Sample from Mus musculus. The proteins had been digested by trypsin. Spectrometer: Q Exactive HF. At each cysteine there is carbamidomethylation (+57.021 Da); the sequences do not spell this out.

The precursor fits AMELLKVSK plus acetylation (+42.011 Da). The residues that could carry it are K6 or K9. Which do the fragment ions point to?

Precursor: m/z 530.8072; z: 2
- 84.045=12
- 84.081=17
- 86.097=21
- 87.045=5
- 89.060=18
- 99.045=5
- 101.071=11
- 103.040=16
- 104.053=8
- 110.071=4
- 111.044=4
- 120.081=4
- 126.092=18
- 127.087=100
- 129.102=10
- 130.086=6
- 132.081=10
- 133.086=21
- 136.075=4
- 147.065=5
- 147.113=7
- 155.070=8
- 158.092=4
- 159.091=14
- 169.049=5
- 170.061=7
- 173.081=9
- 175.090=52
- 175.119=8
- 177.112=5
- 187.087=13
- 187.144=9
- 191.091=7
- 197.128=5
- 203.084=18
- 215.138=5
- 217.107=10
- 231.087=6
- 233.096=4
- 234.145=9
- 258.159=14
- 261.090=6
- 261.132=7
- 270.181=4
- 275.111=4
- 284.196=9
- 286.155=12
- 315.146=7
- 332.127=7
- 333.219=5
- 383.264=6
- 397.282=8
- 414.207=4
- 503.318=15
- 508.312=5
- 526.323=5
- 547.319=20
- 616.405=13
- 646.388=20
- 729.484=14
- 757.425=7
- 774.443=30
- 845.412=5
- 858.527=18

The site is K6: AMELLK[Acetyl]VSK. Judged by y1 at 147.113 and y2 at 234.145, the fit is to K6 and not to K9.

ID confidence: very strong, 99%
Annotated peaks: 84.05 = imm(E-H2O), 84.08 = imm(K-NH3), 86.10 = imm(L/I), 104.05 = imm(M), 126.09 = imm(K(ac)-NH3), 129.10 = y1-H2O, 130.09 = y1-NH3, 147.11 = y1, 175.09 = a2, 203.08 = b2, 234.15 = y2, 332.13 = b3, 383.26 = internal LK[Acetyl]V, 397.28 = internal LLK[Acetyl], 503.32 = y4, 526.32 = internal ELLK[Acetyl], 616.41 = y5, 729.48 = y6, 858.53 = y7